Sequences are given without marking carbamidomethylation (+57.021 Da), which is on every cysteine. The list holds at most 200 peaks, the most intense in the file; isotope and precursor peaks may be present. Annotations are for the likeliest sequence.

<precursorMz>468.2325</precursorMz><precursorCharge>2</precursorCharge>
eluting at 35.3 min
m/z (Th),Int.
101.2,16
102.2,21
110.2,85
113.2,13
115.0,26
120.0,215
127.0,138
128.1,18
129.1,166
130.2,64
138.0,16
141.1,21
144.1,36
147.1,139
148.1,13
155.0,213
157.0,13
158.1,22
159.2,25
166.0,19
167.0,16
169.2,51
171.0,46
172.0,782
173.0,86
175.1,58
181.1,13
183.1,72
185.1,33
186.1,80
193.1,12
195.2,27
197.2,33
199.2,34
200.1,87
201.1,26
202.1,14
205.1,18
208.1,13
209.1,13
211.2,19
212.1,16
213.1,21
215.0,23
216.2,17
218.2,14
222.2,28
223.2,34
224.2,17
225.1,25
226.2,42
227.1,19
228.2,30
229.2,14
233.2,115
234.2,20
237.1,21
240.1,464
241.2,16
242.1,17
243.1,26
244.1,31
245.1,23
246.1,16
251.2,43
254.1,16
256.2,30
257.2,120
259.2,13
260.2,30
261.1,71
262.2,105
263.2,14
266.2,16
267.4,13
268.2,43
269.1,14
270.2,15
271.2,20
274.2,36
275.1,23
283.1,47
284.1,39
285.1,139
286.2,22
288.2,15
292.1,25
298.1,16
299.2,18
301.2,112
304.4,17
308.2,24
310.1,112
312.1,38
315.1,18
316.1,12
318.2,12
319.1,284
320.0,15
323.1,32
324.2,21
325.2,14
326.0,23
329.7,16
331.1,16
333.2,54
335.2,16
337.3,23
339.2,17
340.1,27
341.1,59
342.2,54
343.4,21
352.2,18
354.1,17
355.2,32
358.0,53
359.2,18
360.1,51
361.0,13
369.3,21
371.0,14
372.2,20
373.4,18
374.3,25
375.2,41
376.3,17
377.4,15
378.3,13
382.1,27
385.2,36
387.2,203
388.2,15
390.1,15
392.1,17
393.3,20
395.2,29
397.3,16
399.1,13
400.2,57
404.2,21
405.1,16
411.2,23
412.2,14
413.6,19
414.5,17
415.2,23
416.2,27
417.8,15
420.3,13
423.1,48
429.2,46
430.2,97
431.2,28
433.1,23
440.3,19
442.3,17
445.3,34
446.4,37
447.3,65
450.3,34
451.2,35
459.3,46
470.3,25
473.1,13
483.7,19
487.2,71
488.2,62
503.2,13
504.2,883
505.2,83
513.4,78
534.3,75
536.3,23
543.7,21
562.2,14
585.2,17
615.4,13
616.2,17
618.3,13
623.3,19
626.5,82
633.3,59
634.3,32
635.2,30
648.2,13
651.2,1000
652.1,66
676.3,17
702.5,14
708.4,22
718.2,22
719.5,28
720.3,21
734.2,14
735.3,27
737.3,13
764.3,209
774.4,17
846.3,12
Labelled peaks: y1+ at 147.1; y2+ at 262.2; y3+ at 319.1; y4+ at 447.3; y5+ at 504.2; y6+ at 651.2; y7+ at 764.3; b2+ at 172.0; b3+ at 285.1; y1-H2O+ at 129.1; y3-H2O+ at 301.2; y4-NH3+ at 430.2; y5-NH3+ at 487.2; y6-H2O+ at 633.3; b2-NH3+ at 155.0; b3-NH3+ at 268.2; a2+ at 144.1; a3+ at 257.2; immonium F at 120.0; y4-NH3+ isotope at 431.2; y5+ isotope at 505.2; y6+ isotope at 652.1
ID: GNIFGQGDK 0.99
Modified residues: none; Calculated mass: 934.4508 Da; Error: -0.4 ppm; Bonds covered: 7 of 8; Order not shown by the fragments: G1-N2

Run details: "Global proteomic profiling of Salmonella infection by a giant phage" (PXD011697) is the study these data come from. Source species: Salmonella phage SPN3US. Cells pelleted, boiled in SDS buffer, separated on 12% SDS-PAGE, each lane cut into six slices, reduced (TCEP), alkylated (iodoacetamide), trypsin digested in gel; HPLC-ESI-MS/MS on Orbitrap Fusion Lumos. The sample: material: cells; medium: M9CA medium with glucose. Digested with trypsin. Instrument for these spectra: Orbitrap Fusion Lumos. Fragment masses are of low resolution, good to about 0.5 m/z.